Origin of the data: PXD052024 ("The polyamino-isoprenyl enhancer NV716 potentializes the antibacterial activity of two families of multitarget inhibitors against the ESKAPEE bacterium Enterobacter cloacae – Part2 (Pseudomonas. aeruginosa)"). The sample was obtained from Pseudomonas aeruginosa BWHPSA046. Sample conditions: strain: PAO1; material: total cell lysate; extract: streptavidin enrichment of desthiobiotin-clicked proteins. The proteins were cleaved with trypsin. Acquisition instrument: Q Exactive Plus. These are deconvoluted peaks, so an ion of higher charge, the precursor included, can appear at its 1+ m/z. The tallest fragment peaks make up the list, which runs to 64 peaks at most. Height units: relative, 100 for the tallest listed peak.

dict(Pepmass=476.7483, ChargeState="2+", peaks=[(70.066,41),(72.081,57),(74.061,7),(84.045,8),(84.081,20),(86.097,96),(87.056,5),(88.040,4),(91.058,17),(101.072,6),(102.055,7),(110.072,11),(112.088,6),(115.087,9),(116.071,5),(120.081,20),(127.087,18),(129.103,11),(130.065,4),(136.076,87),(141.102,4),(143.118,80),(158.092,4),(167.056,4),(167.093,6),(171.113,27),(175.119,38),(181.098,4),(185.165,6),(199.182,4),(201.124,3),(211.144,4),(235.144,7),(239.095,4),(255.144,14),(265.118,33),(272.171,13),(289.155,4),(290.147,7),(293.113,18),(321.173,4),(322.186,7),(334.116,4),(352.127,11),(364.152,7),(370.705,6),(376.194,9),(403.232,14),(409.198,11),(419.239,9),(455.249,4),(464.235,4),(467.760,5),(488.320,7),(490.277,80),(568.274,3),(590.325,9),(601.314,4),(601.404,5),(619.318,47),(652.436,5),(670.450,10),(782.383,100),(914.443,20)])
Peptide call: AVYEAFPR - secure
Molecular formula: C45H65N11O12
Matched intensity: 63%
Cleavages seen: 6 of 7
Protein: Antiactivator FleN (fleN, G3XD64)
Location: 229-236
Taxon: Pseudomonas aeruginosa
Measured neutral mass: 951.482 Da
Residues the ladder does not order: A1-V2
Ion assignments: 70.066 imm. P; 72.081 imm. V; 84.045 imm. E-18; 102.055 imm. E; 112.088 imm. R-17; 120.081 imm. F; 136.076 imm. Y; 143.118 a(2); 158.092 y(1)-17; 171.113 b(2); 175.119 y(1); 255.144 y(2)-17; 265.118 internal YE-28; 272.171 y(2); 293.113 internal YE; 364.152 internal YEA; 419.239 y(3); 490.277 y(4); 601.314 y(5)-18; 619.318 y(5); 782.383 y(6)